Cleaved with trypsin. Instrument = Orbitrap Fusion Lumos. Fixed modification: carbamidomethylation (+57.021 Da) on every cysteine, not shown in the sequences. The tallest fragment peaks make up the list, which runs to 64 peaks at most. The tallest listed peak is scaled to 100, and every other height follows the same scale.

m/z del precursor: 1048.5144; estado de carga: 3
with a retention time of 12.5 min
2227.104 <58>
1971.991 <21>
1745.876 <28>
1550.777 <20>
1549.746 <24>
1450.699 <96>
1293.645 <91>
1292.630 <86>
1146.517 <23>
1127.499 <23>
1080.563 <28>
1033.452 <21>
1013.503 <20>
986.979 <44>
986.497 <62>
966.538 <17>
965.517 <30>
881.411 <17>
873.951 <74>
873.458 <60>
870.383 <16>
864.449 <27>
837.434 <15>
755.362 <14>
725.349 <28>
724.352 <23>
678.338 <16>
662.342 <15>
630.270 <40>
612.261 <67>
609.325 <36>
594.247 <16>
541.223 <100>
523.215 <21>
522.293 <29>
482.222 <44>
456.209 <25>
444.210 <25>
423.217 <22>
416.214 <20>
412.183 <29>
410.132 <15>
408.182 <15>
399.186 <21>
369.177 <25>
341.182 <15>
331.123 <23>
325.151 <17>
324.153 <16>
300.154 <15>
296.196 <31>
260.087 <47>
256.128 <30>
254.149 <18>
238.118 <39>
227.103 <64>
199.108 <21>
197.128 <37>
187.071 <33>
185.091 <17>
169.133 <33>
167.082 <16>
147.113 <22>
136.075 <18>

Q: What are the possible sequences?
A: EGLSGDALSSPSAPEPVVGTPDDKLDADYIK (99%)

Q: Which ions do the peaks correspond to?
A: 541.223 (b(6)-H2O), 1450.699 (y(13)), 1293.645 (y(11) isotope), 1292.630 (y(11)), 612.261 (b(7)-H2O), 227.103 (int(PE)), 986.497 (y(18)^2), 873.458 (y(16)^2), 2227.104 (y(21)), 260.087 (int(SGD)), 482.222 (int(PSAPE)), 630.270 (b(7)), 238.118 (int(PSA-H2O)), 197.128 (int(PV)), 609.325 (y(5)), 169.133 (int(PV-CO)), 187.071 (b(2)), 296.196 (int(PVV)), 256.128 (int(PSA)), 965.517 (y(8)), 522.293 (int(PEPVV)), 725.349 (b(8)-H2O), 1745.876 (y(16)), 1080.563 (y(9)), 864.449 (y(16)-H2O^2), 369.177 (b(4)-H2O), 456.209 (int(PDDK)), 444.210 (b(5)), 1549.746 (y(14)), 331.123 (int(SGDA)), 724.352 (y(6)), 147.113 (y(1)), 1971.991 (y(18)), 199.108 (int(TP)), 1013.503 (y(19)-NH3^2), 416.214 (a(5)), 136.075 (Imm-Y), 185.091 (int(SP)), 324.153 (int(PEP)), 167.082 (int(SP-H2O)), 837.434 (y(7)), 300.154 (b(3))

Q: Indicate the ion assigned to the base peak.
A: The peak at m/z 541.223 is b(6)-H2O: the first 6 residues (EGLSGD), charge 1+ after loss of water.